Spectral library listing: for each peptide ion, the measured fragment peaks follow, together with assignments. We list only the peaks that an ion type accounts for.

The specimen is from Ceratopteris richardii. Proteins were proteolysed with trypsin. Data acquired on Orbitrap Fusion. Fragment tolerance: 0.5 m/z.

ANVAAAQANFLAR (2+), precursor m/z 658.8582
410.29 21 b5-17 or y7^2+
481.24 31 y9^2+ or b6-17
498.26 19 b6
506.25 19 y4
566.53 42 y11^2+
609.27 27 b7-17
620.29 49 y5
626.38 42 b7
627.35 17 b7 iso1
650.06 100 precursor-18^2+
691.40 74 y6
692.37 30 y6 iso1
697.36 27 b8
819.34 86 y7
820.43 33 y7 iso1
890.46 76 y8
891.52 31 y8 iso1
958.48 36 b10
961.57 65 y9
962.57 26 y9 iso1
1032.56 60 y10
1033.59 23 y10 iso1
1071.55 34 b11
1142.64 18 b12
Estimated confidence: confident, 99%

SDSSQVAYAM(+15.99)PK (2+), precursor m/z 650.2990
391.38 59 y3
462.10 69 y4
604.31 81 b6
625.32 76 y5
626.44 40 y5 iso1
641.55 100 precursor-18^2+
696.25 72 y6
838.26 87 b8
909.48 46 b9
923.52 45 y8
1056.39 63 b10
Estimated confidence: confident, 99%

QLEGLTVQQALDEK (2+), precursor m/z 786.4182
391.17 7 y3
575.31 7 y5
703.57 9 y6
777.58 100 precursor-18^2+
831.44 14 y7
832.52 6 y7 iso1
930.44 10 y8
1031.54 23 y9
1032.64 17 y9 iso1
1201.58 11 y11
1202.73 5 y11 iso1
1296.73 6 b12
1330.84 8 y12
1331.73 5 y12 iso1
Estimated confidence: confident, 99%

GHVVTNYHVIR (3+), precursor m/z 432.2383
195.03 30 b2
262.67 7 y4^2+
276.13 5 b3-18
288.19 8 y2
294.11 21 b3
387.35 22 y3
413.23 15 y10^3+
451.77 33 y7^2+
454.83 9 b8^2+
501.47 60 y8^2+
524.29 15 y4
525.31 4 y4 iso1
542.05 10 y9-18^2+
550.93 100 y9^2+
608.18 5 b6
902.54 6 y7
Estimated confidence: confident, 99%